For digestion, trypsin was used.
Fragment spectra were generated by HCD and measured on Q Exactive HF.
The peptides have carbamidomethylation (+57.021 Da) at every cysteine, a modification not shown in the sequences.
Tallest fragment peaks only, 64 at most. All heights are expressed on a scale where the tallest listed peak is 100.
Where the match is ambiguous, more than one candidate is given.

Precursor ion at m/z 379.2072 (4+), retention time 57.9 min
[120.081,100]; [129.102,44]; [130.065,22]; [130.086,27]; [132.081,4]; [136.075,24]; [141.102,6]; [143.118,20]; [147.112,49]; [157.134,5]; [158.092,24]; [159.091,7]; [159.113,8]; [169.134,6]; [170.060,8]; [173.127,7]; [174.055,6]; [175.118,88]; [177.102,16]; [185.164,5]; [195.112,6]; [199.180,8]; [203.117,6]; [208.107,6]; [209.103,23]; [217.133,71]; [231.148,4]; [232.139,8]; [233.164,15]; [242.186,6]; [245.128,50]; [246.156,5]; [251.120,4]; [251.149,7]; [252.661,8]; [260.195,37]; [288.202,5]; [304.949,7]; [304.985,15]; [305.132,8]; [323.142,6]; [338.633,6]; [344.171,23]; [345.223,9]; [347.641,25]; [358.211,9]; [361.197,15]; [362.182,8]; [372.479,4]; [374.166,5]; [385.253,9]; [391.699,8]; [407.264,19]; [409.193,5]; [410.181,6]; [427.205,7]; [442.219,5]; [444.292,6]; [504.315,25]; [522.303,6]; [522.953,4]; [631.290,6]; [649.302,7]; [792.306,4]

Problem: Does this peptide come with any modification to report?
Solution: Modifications to report: none.

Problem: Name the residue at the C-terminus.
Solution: Lysine, written K.

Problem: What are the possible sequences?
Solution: HANSKPFEVPFLK (confidence 99%)

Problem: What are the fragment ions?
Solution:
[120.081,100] immonium F; [129.102,44] y1-H2O; [130.065,22] unassigned; [130.086,27] y1-NH3; [132.081,4] unassigned; [136.075,24] unassigned; [141.102,6] unassigned; [143.118,20] unassigned; [147.112,49] y1; [157.134,5] unassigned; [158.092,24] unassigned; [159.091,7] unassigned; [159.113,8] unassigned; [169.134,6] unassigned; [170.060,8] unassigned; [173.127,7] unassigned; [174.055,6] unassigned; [175.118,88] unassigned; [177.102,16] unassigned; [185.164,5] unassigned; [195.112,6] unassigned; [199.180,8] unassigned; [203.117,6] unassigned; [208.107,6] unassigned; [209.103,23] b2; [217.133,71] unassigned; [231.148,4] unassigned; [232.139,8] unassigned; [233.164,15] unassigned; [242.186,6] y2-H2O; [245.128,50] unassigned; [246.156,5] unassigned; [251.120,4] unassigned; [251.149,7] unassigned; [252.661,8] y4(2+); [260.195,37] y2; [288.202,5] unassigned; [304.949,7] unassigned; [304.985,15] unassigned; [305.132,8] b3-H2O; [323.142,6] b3; [338.633,6] unassigned; [344.171,23] unassigned; [345.223,9] unassigned; [347.641,25] unassigned; [358.211,9] internal PFL; [361.197,15] unassigned; [362.182,8] unassigned; [372.479,4] unassigned; [374.166,5] internal PFE; [385.253,9] unassigned; [391.699,8] b7(2+); [407.264,19] y3; [409.193,5] unassigned; [410.181,6] b4; [427.205,7] unassigned; [442.219,5] unassigned; [444.292,6] unassigned; [504.315,25] y4; [522.303,6] unassigned; [522.953,4] unassigned; [631.290,6] unassigned; [649.302,7] unassigned; [792.306,4] unassigned

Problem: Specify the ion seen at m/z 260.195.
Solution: The peak at m/z 260.195 is y2: the last 2 residues (LK), charge 1+.